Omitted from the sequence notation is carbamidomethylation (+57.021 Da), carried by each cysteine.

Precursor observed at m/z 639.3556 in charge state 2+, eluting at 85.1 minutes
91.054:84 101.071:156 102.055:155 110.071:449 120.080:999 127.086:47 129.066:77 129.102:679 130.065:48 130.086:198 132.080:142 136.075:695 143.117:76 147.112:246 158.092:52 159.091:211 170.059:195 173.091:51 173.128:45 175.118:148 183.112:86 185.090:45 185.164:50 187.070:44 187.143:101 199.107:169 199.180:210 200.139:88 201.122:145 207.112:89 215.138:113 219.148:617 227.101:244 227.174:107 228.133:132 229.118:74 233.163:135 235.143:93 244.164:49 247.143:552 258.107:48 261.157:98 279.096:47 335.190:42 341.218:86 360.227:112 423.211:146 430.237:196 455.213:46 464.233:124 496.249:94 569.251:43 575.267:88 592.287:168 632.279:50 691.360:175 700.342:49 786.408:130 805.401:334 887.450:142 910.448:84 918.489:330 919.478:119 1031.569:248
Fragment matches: 147.112 is y1 +K, 335.190 is y3 +ST, 464.233 is y4 +E, 592.287 is y5 +Q, 691.360 is y6 +V, 805.401 is y7 +N, 918.489 is y8 +L, 1031.569 is y9 +L, 247.143 is b2 +VF, 360.227 is b3 +L, 129.102 is y1-H2O, 130.086 is y1-NH3, 575.267 is y5-NH3, 219.148 is a2, 341.218 is int LLN, 101.071 is imm Q, 102.055 is imm E, 120.080 is imm F
Interpretation: VFLLNVQESTK
Reliability: secure, 99%
Molecular formula: C58H96N14O18 | Theoretical neutral mass: 1276.7027 Da | Explained intensity: 49% | Backbone bonds with an ion: 8 of 10 | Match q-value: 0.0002 | Organism: Mytilus edulis | Order not shown by the fragments: V1-F2, S9-T10

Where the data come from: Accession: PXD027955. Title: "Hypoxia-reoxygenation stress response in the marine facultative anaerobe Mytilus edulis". Sampled organism(s): Mytilus edulis. The sample: material: digestive gland mitochondria; extract: phosphoprotein enrichment; treatment: normoxic control. The proteins were cleaved with trypsin. Tandem mass spectra were obtained on Q Exactive.